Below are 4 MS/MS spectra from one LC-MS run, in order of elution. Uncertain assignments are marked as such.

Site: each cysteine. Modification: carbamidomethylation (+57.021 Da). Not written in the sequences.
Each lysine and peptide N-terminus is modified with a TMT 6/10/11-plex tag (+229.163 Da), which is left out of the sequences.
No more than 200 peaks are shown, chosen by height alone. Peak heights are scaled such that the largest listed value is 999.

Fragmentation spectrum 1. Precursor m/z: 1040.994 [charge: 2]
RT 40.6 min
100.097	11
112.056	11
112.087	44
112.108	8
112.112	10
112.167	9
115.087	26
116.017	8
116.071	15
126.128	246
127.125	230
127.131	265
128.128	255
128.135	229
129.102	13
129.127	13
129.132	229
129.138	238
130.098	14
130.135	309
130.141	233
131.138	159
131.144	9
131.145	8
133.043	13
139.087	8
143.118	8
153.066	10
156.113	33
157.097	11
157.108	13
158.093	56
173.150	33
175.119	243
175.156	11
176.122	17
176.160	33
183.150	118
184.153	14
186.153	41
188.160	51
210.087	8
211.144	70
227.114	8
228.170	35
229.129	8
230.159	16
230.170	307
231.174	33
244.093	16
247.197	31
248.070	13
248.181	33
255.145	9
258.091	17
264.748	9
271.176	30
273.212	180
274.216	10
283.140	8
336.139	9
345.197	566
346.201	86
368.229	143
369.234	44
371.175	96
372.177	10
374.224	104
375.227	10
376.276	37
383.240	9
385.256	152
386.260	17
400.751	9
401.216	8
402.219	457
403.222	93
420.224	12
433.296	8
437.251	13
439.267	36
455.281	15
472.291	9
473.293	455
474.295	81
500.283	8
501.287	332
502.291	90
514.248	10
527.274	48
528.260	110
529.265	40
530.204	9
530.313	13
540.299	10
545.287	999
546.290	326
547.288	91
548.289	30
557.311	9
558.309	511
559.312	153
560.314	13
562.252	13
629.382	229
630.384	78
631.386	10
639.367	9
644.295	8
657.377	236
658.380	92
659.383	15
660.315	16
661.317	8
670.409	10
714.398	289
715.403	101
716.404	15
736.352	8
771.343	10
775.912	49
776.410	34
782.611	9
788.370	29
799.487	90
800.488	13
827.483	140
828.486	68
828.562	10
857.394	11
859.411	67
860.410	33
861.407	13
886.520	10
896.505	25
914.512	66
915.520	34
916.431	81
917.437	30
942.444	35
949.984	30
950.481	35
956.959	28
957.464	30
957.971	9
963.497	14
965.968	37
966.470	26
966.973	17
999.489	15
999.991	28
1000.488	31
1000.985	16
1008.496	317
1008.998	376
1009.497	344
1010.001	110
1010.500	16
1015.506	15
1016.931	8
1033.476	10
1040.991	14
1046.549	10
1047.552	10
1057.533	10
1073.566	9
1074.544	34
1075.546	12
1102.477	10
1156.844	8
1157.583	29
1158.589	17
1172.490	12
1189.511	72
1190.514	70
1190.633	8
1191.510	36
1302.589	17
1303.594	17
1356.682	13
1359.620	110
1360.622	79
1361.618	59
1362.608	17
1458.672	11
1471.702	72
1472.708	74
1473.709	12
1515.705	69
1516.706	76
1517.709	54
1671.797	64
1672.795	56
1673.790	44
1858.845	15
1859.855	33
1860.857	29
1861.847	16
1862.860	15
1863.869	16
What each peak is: 175.119 (y(1) +R) | 385.256 (y(3) +PL) | 545.287 (y(4) +C) | 660.315 (y(5) +D) | 788.370 (y(6) +Q) | 859.411 (y(7) +A) | 345.197 (b(1) +D) | 402.219 (b(2) +G) | 501.287 (b(3) +V) | 558.309 (b(4) +G) | 657.377 (b(5) +V) | 714.398 (b(6) +G) | 827.483 (b(7) +I) | 914.512 (b(8) +S) | 1074.544 (b(9) +C) | 157.108 (y(1)-H2O) | 158.093 (y(1)-NH3) | 271.176 (y(2)-NH3) | 368.229 (y(3)-NH3) | 527.274 (y(4)-H2O) | 528.260 (y(4)-NH3) | 771.343 (y(6)-NH3) | 942.444 (y(8)-CH4SO) | 1102.477 (y(9)-CH4SO) | 1189.511 (y(10)-CH4SO) | 1302.589 (y(11)-CH4SO) | 1359.620 (y(12)-CH4SO) | 1515.705 (y(14)-CH4SO) | 1671.797 (y(16)-CH4SO) | 540.299 (b(4)-H2O) | 639.367 (b(5)-H2O) | 896.505 (b(8)-H2O) | 1157.583 (b(10)-CH4SO) | 1356.682 (b(12)-CH4SO) | 1471.702 (b(13)-CH4SO) | 374.224 (a(2)) | 473.293 (a(3)) | 530.313 (a(4)) | 629.382 (a(5)) | 799.487 (a(7)) | 886.520 (a(8)) | 1046.549 (a(9)) | 1008.496 (precursor-CH4SO^2) | 129.102 (int GV-CO) | 157.097 (int GV) | 183.150 (int PL-CO) | 211.144 (int PL) | 244.093 (int QD) | 248.070 (int SC) | 258.091 (int CP) | 371.175 (int CPL) | 112.087 (imm R-NH3) | 133.043 (imm C(cam)) | 230.170 (cleaved tag) | 126.128 (reporter ion) | 127.125 (reporter ion) | 127.131 (reporter ion) | 128.128 (reporter ion) | 128.135 (reporter ion) | 129.127 (reporter ion) | 129.132 (reporter ion) | 129.138 (reporter ion) | 130.135 (reporter ion) | 130.141 (reporter ion) | 131.138 (reporter ion) | 131.144 (reporter ion) | 131.145 (reporter ion) | 176.122 (y(1) iso1) | 184.153 (int PL-CO iso1) | 231.174 (cleaved tag iso1) | 346.201 (b(1) iso1) | 369.234 (y(3)-NH3 iso1) | 372.177 (int CPL iso1) | 375.227 (a(2) iso1) | 386.260 (y(3) iso1) | 403.222 (b(2) iso1) | 474.295 (a(3) iso1) | 502.291 (b(3) iso1) | 529.265 (y(4)-NH3 iso1) | 546.290 (y(4) iso1) | 559.312 (b(4) iso1) | 560.314 (b(4) iso2) | 630.384 (a(5) iso1) | 631.386 (a(5) iso2) | 658.380 (b(5) iso1) | 659.383 (b(5) iso2) | 661.317 (y(5) iso1) | 715.403 (b(6) iso1) | 716.404 (b(6) iso2) | 800.488 (a(7) iso1) | 828.486 (b(7) iso1) | 860.410 (y(7) iso1) | 861.407 (y(7) iso2) | 915.520 (b(8) iso1) | 1008.998 (precursor-CH4SO^2 iso1) | 1009.497 (precursor-CH4SO^2 iso2) | 1010.001 (precursor-CH4SO^2 iso3) | 1047.552 (a(9) iso1) | 1075.546 (b(9) iso1) | 1158.589 (b(10)-CH4SO iso1) | 1190.514 (y(10)-CH4SO iso1) | 1191.510 (y(10)-CH4SO iso2) | 1303.594 (y(11)-CH4SO iso1) | 1360.622 (y(12)-CH4SO iso1) | 1361.618 (y(12)-CH4SO iso2) | 1472.708 (b(13)-CH4SO iso1) | 1473.709 (b(13)-CH4SO iso2) | 1516.706 (y(14)-CH4SO iso1) | 1517.709 (y(14)-CH4SO iso2) | 1672.795 (y(16)-CH4SO iso1) | 1673.790 (y(16)-CH4SO iso2)
Best hit: DGVGVGISCM[+15.9949]AQDCPLR at M+1
Posterior probability: 0.99
Could also be: none found
Observed mass: 2079.973 Da (M+1 peak); Residues the ladder does not order: P15-L16

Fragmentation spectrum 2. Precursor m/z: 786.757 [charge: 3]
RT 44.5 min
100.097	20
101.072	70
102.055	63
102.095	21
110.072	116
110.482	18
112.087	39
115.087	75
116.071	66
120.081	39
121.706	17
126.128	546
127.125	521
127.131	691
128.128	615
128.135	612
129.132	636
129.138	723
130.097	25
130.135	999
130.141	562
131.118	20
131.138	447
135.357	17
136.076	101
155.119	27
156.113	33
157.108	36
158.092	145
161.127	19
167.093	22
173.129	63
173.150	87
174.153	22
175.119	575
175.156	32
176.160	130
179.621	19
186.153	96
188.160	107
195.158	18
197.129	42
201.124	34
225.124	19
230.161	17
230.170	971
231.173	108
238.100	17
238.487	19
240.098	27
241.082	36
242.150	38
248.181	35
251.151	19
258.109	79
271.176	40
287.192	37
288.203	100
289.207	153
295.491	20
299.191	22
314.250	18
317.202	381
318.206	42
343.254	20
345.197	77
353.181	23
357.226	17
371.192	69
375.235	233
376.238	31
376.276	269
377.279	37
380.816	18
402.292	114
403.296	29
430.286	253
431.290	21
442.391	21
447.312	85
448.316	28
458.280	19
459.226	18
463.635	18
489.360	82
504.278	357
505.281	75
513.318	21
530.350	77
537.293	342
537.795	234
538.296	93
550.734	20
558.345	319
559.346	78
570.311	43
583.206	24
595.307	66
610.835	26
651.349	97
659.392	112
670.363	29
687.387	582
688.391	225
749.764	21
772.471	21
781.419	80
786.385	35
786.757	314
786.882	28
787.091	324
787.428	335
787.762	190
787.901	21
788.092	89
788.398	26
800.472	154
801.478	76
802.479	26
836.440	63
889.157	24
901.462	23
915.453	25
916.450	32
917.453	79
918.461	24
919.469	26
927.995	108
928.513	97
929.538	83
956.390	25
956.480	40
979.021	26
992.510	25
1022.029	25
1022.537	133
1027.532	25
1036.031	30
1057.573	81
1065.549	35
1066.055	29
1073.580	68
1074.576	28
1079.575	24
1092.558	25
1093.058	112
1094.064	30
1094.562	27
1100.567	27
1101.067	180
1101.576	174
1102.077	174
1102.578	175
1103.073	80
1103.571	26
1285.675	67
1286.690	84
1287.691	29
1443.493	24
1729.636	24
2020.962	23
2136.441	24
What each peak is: 175.119 (y(1) +R) | 288.203 (y(2) +L) | 375.235 (y(3) +S) | 504.278 (y(4) +E) | 1073.580 (y(7) +KD[-18.0106]D) | 537.293 (y(7)^2) | 651.349 (y(9)^2 +LD) | 836.440 (y(12)^2 +IQE) | 317.202 (b(1) +S) | 430.286 (b(2) +I) | 558.345 (b(3) +Q) | 687.387 (b(4) +E) | 800.472 (b(5) +I) | 1057.573 (b(7) +QE) | 1285.675 (b(9) +LD) | 927.995 (b(12)^2 +KD[-18.0106]D) | 992.510 (b(13)^2 +E) | 1036.031 (b(14)^2 +S) | 157.108 (y(1)-H2O) | 158.092 (y(1)-NH3) | 271.176 (y(2)-NH3) | 357.226 (y(3)-H2O) | 956.480 (y(14)-NH3^2) | 670.363 (b(4)-NH3) | 289.207 (a(1)) | 402.292 (a(2)) | 530.350 (a(3)) | 659.392 (a(4)) | 786.757 (precursor^3) | 173.129 (int SL-CO) | 201.124 (int SL) | 240.098 (int QE-H2O) | 242.150 (int IQ) | 258.109 (int QE) | 353.181 (int IQE-H2O) | 371.192 (int IQE) | 570.311 (int DKD[-18.0106]) | 101.072 (imm Q) | 102.055 (imm E) | 112.087 (imm R-NH3) | 230.170 (cleaved tag) | 126.128 (reporter ion) | 127.125 (reporter ion) | 127.131 (reporter ion) | 128.128 (reporter ion) | 128.135 (reporter ion) | 129.132 (reporter ion) | 129.138 (reporter ion) | 130.135 (reporter ion) | 130.141 (reporter ion) | 131.138 (reporter ion) | 231.173 (cleaved tag iso1) | 318.206 (b(1) iso1) | 376.238 (y(3) iso1) | 403.296 (a(2) iso1) | 431.290 (b(2) iso1) | 505.281 (y(4) iso1) | 537.795 (y(7)^2 iso1) | 538.296 (y(7)^2 iso2) | 559.346 (b(3) iso1) | 688.391 (b(4) iso1) | 787.091 (precursor^3 iso1) | 787.428 (precursor^3 iso2) | 787.762 (precursor^3 iso3) | 801.478 (b(5) iso1) | 802.479 (b(5) iso2) | 1074.576 (y(7) iso1)
Best hit: SIQEIQELDKD[-18.0106]DESLR
Posterior probability: 0.45
Could also be: SIQEIQELDKDD[-18.0106]ESLR - 0.45
Observed mass: 2357.249 Da

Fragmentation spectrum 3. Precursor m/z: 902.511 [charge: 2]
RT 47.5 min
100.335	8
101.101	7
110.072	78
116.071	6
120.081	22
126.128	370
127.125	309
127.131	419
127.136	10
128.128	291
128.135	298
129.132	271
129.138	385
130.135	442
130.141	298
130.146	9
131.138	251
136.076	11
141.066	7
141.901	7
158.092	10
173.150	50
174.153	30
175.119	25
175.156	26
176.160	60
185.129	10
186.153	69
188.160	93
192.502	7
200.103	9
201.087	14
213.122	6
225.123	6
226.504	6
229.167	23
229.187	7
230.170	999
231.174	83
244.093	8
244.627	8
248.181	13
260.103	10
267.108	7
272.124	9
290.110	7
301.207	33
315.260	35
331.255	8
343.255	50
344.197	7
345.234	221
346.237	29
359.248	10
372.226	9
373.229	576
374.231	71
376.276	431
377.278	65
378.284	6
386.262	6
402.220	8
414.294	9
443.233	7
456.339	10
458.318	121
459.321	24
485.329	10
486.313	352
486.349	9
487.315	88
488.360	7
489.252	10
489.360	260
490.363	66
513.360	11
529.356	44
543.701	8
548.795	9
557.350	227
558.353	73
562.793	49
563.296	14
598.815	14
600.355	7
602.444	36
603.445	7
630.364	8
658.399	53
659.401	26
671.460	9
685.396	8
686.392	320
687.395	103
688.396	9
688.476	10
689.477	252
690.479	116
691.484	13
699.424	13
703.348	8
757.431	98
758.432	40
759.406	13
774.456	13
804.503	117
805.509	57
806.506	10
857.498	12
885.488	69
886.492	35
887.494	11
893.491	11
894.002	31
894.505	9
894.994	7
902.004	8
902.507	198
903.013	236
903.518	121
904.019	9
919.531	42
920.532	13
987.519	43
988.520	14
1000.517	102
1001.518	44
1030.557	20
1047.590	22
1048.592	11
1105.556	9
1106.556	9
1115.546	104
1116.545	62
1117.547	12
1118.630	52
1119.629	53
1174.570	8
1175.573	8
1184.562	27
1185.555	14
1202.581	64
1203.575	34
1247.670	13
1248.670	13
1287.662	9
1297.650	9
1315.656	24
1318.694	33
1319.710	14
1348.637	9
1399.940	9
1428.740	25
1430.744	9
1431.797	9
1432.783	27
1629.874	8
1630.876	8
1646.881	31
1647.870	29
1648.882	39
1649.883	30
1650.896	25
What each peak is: 376.276 (y(1) +K) | 489.360 (y(2) +L) | 602.444 (y(3) +I) | 689.477 (y(4) +S) | 804.503 (y(5) +D) | 919.531 (y(6) +D) | 1047.590 (y(7) +Q) | 1118.630 (y(8) +A) | 1247.670 (y(9) +E) | 1431.797 (y(11) +LA) | 373.229 (b(1) +E[+14.0157]) | 486.313 (b(2) +L) | 557.350 (b(3) +A) | 686.392 (b(4) +E) | 757.431 (b(5) +A) | 885.488 (b(6) +Q) | 1000.517 (b(7) +D) | 1115.546 (b(8) +D) | 1202.581 (b(9) +S) | 1315.656 (b(10) +I) | 1428.740 (b(11) +L) | 359.248 (y(1)-NH3) | 671.460 (y(4)-H2O) | 1030.557 (y(7)-NH3) | 1184.562 (b(9)-H2O) | 1297.650 (b(10)-H2O) | 345.234 (a(1)) | 458.318 (a(2)) | 529.356 (a(3)) | 658.399 (a(4)) | 857.498 (a(6)) | 1287.662 (a(10)) | 894.002 (precursor-NH3^2) | 902.507 (precursor^2) | 185.129 (int LA) | 200.103 (int AQ) | 201.087 (int AE) | 244.093 (int QD) | 272.124 (int AEA) | 230.170 (cleaved tag) | 126.128 (reporter ion) | 127.125 (reporter ion) | 127.131 (reporter ion) | 127.136 (reporter ion) | 128.128 (reporter ion) | 128.135 (reporter ion) | 129.132 (reporter ion) | 129.138 (reporter ion) | 130.135 (reporter ion) | 130.141 (reporter ion) | 130.146 (reporter ion) | 131.138 (reporter ion) | 231.174 (cleaved tag iso1) | 346.237 (a(1) iso1) | 374.231 (b(1) iso1) | 377.278 (y(1) iso1) | 378.284 (y(1) iso2) | 459.321 (a(2) iso1) | 487.315 (b(2) iso1) | 490.363 (y(2) iso1) | 558.353 (b(3) iso1) | 603.445 (y(3) iso1) | 659.401 (a(4) iso1) | 687.395 (b(4) iso1) | 688.396 (b(4) iso2) | 690.479 (y(4) iso1) | 691.484 (y(4) iso2) | 758.432 (b(5) iso1) | 805.509 (y(5) iso1) | 806.506 (y(5) iso2) | 886.492 (b(6) iso1) | 887.494 (b(6) iso2) | 894.505 (precursor-NH3^2 iso1) | 903.013 (precursor^2 iso1) | 903.518 (precursor^2 iso2) | 904.019 (precursor^2 iso3) | 920.532 (y(6) iso1) | 1001.518 (b(7) iso1) | 1048.592 (y(7) iso1) | 1116.545 (b(8) iso1) | 1117.547 (b(8) iso2) | 1119.629 (y(8) iso1) | 1185.555 (b(9)-H2O iso1) | 1203.575 (b(9) iso1) | 1248.670 (y(9) iso1)
Best hit: E[+14.0157]LAEAQDDSILK
Posterior probability: 0.90
Could also be: none found
Observed mass: 1803.007 Da; Residues the ladder does not order: none

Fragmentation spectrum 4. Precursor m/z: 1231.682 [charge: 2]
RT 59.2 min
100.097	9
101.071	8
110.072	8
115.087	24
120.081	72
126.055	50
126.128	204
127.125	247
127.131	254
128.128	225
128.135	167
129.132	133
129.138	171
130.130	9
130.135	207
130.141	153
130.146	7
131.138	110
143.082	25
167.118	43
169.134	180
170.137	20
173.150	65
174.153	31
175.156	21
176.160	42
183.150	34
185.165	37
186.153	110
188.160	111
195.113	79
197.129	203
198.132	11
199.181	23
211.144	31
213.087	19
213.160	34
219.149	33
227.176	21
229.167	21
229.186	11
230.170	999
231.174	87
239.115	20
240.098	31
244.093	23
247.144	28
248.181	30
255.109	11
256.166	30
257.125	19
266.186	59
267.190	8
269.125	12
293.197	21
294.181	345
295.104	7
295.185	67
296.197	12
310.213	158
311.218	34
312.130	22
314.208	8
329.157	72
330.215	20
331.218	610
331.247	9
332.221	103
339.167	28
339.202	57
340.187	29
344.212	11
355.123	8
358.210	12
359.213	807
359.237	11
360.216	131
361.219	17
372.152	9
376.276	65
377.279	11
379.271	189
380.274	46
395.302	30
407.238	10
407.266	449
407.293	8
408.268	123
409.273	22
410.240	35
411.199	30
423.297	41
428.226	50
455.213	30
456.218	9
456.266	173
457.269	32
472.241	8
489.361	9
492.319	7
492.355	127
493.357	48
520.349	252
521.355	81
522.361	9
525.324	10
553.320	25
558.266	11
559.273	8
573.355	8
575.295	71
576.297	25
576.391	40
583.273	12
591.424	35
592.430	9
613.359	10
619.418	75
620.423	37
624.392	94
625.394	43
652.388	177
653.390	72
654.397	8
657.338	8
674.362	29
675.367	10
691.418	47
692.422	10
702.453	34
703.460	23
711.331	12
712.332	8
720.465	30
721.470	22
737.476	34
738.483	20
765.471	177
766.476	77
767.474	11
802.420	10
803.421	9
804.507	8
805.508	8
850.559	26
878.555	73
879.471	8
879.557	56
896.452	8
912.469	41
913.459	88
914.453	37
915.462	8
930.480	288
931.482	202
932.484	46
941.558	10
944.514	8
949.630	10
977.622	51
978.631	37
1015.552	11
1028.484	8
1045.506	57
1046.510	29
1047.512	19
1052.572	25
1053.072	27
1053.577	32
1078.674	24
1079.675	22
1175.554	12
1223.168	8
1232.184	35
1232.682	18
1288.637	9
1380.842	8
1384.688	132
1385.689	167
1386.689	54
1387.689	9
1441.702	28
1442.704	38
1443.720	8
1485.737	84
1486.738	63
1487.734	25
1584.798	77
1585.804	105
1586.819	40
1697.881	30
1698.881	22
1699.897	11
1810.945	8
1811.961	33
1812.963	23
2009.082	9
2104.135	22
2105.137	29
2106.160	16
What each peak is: 329.157 (y(3) +GD[-18.0106]R) | 428.226 (y(4) +V) | 575.295 (y(5) +F) | 674.362 (y(6) +V) | 802.420 (y(7) +Q) | 930.480 (y(8) +Q) | 1045.506 (y(9) +D) | 1384.688 (y(12) +PLE) | 1485.737 (y(13) +T) | 1584.798 (y(14) +V) | 1697.881 (y(15) +I) | 2104.135 (y(19)) | 1052.572 (y(19)^2) | 359.213 (b(1) +E) | 456.266 (b(2) +P) | 553.320 (b(3) +P) | 652.388 (b(4) +V) | 765.471 (b(5) +L) | 878.555 (b(6) +I) | 977.622 (b(7) +V) | 1078.674 (b(8) +T) | 255.109 (y(2)-NH3) | 312.130 (y(3)-NH3) | 411.199 (y(4)-NH3) | 558.266 (y(5)-NH3) | 657.338 (y(6)-NH3) | 912.469 (y(8)-H2O) | 913.459 (y(8)-NH3) | 1028.484 (y(9)-NH3) | 331.218 (a(1)) | 525.324 (a(3)) | 624.392 (a(4)) | 737.476 (a(5)) | 850.559 (a(6)) | 949.630 (a(7)) | 1223.168 (precursor-NH3^2) | 294.181 (int PPV) | 296.197 (int IVT-H2O) | 310.213 (int PVL) | 314.208 (int IVT) | 340.187 (int PLE) | 372.152 (int DQQ) | 407.266 (int PPVL) | 423.297 (int PVLI) | 455.213 (int PLED) | 520.349 (int PPVLI) | 583.273 (int PLEDQ) | 619.418 (int PPVLIV) | 711.331 (int PLEDQQ) | 101.071 (imm Q) | 120.081 (imm F) | 230.170 (cleaved tag) | 126.128 (reporter ion) | 127.125 (reporter ion) | 127.131 (reporter ion) | 128.128 (reporter ion) | 128.135 (reporter ion) | 129.132 (reporter ion) | 129.138 (reporter ion) | 130.130 (reporter ion) | 130.135 (reporter ion) | 130.141 (reporter ion) | 130.146 (reporter ion) | 131.138 (reporter ion) | 231.174 (cleaved tag iso1) | 295.185 (int PPV iso1) | 311.218 (int PVL iso1) | 332.221 (a(1) iso1) | 360.216 (b(1) iso1) | 361.219 (b(1) iso2) | 408.268 (int PPVL iso1) | 409.273 (int PPVL iso2) | 456.218 (int PLED iso1) | 457.269 (b(2) iso1) | 521.355 (int PPVLI iso1) | 522.361 (int PPVLI iso2) | 559.273 (y(5)-NH3 iso1) | 576.297 (y(5) iso1) | 620.423 (int PPVLIV iso1) | 625.394 (a(4) iso1) | 653.390 (b(4) iso1) | 654.397 (b(4) iso2) | 675.367 (y(6) iso1) | 712.332 (int PLEDQQ iso1) | 738.483 (a(5) iso1) | 766.476 (b(5) iso1) | 767.474 (b(5) iso2) | 803.421 (y(7) iso1) | 879.557 (b(6) iso1) | 931.482 (y(8) iso1) | 932.484 (y(8) iso2) | 978.631 (b(7) iso1) | 1046.510 (y(9) iso1) | 1047.512 (y(9) iso2) | 1053.072 (y(19)^2 iso1) | 1053.577 (y(19)^2 iso2) | 1079.675 (b(8) iso1) | 1385.689 (y(12) iso1) | 1386.689 (y(12) iso2) | 1387.689 (y(12) iso3) | 1486.738 (y(13) iso1) | 1487.734 (y(13) iso2) | 1585.804 (y(14) iso1) | 1586.819 (y(14) iso2) | 1698.881 (y(15) iso1) | 1699.897 (y(15) iso2) | 2105.137 (y(19) iso1)
Best hit: EPPVLIVTPLEDQQVFVGD[-18.0106]R
Posterior probability: 0.80
Could also be: something else - 0.20
Observed mass: 2461.349 Da

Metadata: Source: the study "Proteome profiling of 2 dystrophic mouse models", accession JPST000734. In terms of species, the sample is from Mus musculus. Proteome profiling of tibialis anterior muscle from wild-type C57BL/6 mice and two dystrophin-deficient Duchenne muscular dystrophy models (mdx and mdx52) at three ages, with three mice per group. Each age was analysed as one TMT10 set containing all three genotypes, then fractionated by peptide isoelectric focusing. Experimental condition: strain: C57BL/6 background; material: tibialis anterior muscle; health: mixed: healthy and Duchenne muscular dystrophy models; time: 80 weeks of age; multiplexed genotypes: wild type, mdx, mdx52 (3 mice each); fraction: IEF fraction 20. Protease: trypsin. Fragmentation by HCD; spectra measured on Q Exactive.